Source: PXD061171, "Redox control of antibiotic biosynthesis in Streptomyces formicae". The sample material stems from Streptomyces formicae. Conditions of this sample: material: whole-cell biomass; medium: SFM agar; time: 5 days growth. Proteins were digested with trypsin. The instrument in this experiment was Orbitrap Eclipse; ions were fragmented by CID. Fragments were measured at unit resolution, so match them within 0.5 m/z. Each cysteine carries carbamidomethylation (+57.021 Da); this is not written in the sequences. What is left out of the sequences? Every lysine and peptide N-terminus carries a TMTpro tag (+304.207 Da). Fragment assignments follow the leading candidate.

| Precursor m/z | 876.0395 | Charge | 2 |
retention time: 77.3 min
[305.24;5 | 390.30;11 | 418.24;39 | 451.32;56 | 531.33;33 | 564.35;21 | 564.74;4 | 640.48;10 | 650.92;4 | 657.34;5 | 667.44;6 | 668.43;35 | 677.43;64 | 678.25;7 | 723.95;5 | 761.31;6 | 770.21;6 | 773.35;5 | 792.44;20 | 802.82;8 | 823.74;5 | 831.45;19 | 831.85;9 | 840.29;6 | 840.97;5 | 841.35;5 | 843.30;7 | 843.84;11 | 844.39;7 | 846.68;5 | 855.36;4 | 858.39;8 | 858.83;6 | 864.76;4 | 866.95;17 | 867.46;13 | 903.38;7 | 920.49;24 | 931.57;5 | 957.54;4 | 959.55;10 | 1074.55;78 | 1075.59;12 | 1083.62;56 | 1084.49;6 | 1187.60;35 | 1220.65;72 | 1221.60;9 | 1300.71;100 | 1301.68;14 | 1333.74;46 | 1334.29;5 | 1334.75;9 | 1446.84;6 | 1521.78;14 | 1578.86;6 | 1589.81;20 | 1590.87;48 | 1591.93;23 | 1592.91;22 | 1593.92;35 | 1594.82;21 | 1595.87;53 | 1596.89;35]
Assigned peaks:
  451.32 y1
  564.35 y2
  677.43 y3
  792.44 y4
  920.49 y5
  1083.62 y6
  1220.65 y7
  1333.74 y8
  667.44 y8++
  418.24 b1
  531.33 b2
  668.43 b3
  831.45 b4
  959.55 b5
  1074.55 b6
  1187.60 b7
  1300.71 b8
  650.92 b8++
  390.30 a1
  640.48 a3
  931.57 a5
  866.95 prec-H2O++
  678.25 y3 M+1
  1075.59 b6 M+1
  1084.49 y6 M+1
  1221.60 y7 M+1
  1301.68 b8 M+1
Putative peptide: LLHYQDLIK
Confidence: 99%
Modified residues: only the fixed ones
Chemical formula: C70[13C]14H137N15[15N]4O20
Share of listed intensity explained: 64%
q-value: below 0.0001
Precursor neutral mass: 1750.064 Da
Residues whose order the peaks leave open: none